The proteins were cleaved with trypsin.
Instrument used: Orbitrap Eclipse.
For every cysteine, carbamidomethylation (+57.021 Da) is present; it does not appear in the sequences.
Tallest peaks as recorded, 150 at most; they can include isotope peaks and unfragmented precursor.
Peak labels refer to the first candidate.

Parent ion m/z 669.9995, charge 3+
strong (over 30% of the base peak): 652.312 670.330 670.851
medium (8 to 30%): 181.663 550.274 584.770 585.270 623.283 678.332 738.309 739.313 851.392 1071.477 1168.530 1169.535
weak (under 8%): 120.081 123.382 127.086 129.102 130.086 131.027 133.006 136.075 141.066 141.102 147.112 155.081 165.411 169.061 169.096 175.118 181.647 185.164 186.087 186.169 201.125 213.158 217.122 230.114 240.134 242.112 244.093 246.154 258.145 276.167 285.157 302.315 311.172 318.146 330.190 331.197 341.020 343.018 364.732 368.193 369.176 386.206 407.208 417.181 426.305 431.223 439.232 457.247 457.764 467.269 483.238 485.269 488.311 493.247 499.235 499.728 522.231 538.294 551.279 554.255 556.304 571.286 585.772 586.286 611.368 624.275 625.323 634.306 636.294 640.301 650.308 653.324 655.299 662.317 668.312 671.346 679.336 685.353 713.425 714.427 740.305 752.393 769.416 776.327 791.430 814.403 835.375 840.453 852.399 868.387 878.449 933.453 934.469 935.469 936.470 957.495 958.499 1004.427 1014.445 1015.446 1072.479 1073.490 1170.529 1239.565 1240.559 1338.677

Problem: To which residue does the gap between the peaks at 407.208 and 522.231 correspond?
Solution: The spacing comes out at 115.023. That corresponds to aspartate (D), residue mass 115.027.

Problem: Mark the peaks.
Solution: 175.118 -> y1 +R; 276.167 -> y2 +T; 407.208 -> y3 +M; 522.231 -> y4 +D; 623.283 -> y5 +T; 738.309 -> y6 +D; 851.392 -> y7 +I; 1014.445 -> y8 +Y; 1071.477 -> y9 +G; 1168.530 -> y10 +P; 584.770 -> y10(2+); 1239.565 -> y11 +A; 186.087 -> b2 +AN; 285.157 -> b3 +V; 386.206 -> b4 +T; 457.247 -> b5 +A; 571.286 -> b6 +N; 769.416 -> b8 +VV; 840.453 -> b9 +A; 169.061 -> b2-17; 368.193 -> b4-18; 369.176 -> b4-17; 439.232 -> b5-18; 554.255 -> b6-17; 653.324 -> b7-17; 752.393 -> b8-17; 318.146 -> int PGY; 136.075 -> Y immonium; 585.270 -> y10(2+) iso1; 585.772 -> y10(2+) iso2; 739.313 -> y6 iso1; 852.399 -> y7 iso1; 1015.446 -> y8 iso1; 1072.479 -> y9 iso1; 1073.490 -> y9 iso2; 1169.535 -> y10 iso1; 1170.529 -> y10 iso2; 1240.559 -> y11 iso1

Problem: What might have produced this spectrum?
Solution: ANVTANVVAPGYIDTDMTR, 0.99

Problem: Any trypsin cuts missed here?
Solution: None.